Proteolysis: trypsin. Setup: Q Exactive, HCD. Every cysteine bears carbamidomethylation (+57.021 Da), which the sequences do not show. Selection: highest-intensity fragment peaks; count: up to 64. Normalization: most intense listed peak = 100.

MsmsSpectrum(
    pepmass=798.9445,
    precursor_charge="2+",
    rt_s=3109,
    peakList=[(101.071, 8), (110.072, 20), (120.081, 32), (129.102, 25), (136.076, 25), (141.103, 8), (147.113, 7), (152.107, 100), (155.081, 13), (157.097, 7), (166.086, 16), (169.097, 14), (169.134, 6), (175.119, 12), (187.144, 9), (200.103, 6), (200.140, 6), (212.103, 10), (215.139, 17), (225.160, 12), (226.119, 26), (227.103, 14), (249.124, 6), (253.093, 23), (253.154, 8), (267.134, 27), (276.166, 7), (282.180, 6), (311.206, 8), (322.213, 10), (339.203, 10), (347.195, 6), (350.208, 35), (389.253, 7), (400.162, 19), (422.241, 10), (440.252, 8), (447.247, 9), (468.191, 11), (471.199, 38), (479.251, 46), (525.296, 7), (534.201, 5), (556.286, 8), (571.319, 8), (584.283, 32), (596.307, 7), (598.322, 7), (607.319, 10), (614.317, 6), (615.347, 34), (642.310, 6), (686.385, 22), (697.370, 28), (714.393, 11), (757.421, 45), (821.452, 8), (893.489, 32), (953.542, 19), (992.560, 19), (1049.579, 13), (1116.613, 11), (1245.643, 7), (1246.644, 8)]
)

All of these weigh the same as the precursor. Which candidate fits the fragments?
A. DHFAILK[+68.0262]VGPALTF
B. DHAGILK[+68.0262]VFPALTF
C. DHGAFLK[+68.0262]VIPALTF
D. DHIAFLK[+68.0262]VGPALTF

A; DHFAILK[+68.0262]VGPALTF. Compare the matched b and y ions: 12 for A, 6 for B, 5 for C and 10 for D.

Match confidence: very likely
Labelled peaks: 110.072 (H immonium), 120.081 (F immonium), 166.086 (y1), 226.119 (int. GPA), 249.124 (y2-H2O), 253.093 (b2), 267.134 (y2), 282.180 (int. PAL), 339.203 (int. GPAL), 400.162 (b3), 447.247 (b7^2), 471.199 (b4), 525.296 (b9^2), 556.286 (a5), 584.283 (b5), 686.385 (y7-H2O), 697.370 (b6), 893.489 (b7), 992.560 (b8), 1049.579 (b9)